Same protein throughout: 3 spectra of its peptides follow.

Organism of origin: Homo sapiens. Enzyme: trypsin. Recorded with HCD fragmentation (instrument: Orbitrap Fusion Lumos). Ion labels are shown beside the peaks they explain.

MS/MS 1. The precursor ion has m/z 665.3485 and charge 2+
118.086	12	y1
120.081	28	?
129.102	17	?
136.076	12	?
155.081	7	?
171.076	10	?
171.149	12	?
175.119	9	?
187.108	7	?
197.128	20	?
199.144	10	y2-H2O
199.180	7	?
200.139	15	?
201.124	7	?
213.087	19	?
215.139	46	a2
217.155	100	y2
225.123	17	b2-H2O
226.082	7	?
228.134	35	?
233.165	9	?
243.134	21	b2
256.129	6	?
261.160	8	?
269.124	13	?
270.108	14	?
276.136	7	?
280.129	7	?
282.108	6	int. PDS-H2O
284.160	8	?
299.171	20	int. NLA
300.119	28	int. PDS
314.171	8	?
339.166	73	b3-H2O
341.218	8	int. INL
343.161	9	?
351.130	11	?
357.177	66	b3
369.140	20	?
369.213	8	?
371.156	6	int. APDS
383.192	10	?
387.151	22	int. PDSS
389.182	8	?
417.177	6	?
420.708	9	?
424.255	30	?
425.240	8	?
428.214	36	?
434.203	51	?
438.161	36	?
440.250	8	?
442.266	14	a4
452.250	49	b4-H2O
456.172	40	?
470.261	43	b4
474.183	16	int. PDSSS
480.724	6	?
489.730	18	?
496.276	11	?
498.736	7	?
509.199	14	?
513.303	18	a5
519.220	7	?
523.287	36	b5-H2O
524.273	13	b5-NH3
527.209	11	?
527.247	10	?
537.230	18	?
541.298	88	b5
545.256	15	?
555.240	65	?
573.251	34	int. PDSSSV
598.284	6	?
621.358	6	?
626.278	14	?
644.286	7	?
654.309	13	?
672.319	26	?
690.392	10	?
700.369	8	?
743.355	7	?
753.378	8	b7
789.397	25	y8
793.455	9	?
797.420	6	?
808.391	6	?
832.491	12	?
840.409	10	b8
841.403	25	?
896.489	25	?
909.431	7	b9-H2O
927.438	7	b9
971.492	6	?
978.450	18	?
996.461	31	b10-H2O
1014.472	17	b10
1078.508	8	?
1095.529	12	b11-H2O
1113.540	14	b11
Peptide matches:
1. EINLAPDSSSVVV (prob. 0.99)

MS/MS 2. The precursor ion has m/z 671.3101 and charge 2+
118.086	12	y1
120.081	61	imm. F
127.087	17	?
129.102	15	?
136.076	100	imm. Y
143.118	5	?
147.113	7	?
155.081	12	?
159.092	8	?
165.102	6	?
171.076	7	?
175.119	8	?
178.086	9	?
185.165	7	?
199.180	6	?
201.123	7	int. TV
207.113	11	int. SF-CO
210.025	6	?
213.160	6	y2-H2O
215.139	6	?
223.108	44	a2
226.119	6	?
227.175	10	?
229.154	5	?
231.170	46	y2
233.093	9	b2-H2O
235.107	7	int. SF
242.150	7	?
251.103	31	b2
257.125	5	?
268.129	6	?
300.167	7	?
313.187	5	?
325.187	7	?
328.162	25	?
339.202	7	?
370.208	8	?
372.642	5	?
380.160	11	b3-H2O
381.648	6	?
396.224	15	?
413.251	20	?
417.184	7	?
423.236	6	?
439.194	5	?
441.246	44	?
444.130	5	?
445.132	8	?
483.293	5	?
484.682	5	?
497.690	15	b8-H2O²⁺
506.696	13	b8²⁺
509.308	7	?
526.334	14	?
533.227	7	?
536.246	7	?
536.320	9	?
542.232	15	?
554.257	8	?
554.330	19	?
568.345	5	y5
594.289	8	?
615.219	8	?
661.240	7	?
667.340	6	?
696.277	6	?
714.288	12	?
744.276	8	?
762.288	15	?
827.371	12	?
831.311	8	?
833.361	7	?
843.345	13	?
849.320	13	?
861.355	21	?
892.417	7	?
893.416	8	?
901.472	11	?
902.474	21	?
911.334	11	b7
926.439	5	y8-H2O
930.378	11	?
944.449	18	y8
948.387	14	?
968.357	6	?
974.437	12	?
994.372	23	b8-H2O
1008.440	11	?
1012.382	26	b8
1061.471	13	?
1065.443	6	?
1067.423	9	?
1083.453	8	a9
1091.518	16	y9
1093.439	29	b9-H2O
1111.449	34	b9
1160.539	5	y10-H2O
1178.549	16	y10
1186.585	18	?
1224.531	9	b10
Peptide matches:
1. YSFC[Carbamidomethyl]TDHTVLV (prob. 0.99)

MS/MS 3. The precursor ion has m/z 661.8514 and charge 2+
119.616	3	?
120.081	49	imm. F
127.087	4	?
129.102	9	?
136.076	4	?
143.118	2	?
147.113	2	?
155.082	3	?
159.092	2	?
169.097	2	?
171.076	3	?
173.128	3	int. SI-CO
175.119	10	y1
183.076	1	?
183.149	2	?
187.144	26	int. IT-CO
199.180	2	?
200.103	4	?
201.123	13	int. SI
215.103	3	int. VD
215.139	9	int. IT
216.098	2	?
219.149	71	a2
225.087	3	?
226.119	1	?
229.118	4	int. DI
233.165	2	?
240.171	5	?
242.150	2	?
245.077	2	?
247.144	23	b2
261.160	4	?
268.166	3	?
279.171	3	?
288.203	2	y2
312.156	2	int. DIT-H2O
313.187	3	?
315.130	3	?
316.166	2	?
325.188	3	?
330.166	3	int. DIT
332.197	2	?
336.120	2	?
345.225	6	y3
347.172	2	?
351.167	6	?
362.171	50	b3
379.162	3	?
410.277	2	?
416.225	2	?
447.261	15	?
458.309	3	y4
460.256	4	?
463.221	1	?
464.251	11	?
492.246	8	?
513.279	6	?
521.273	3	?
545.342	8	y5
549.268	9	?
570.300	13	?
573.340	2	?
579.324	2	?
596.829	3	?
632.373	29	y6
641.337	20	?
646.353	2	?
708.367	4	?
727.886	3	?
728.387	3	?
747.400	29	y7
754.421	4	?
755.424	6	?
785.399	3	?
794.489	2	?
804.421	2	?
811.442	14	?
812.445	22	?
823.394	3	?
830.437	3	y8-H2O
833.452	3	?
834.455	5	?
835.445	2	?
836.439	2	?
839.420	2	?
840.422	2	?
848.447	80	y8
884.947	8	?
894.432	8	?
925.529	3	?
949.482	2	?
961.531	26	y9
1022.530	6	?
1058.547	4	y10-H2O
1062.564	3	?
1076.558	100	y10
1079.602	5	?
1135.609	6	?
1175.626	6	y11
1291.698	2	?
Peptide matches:
1. FVDITDSSIGLR (prob. 0.99)

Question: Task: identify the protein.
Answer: Fibronectin (FN1, P02751).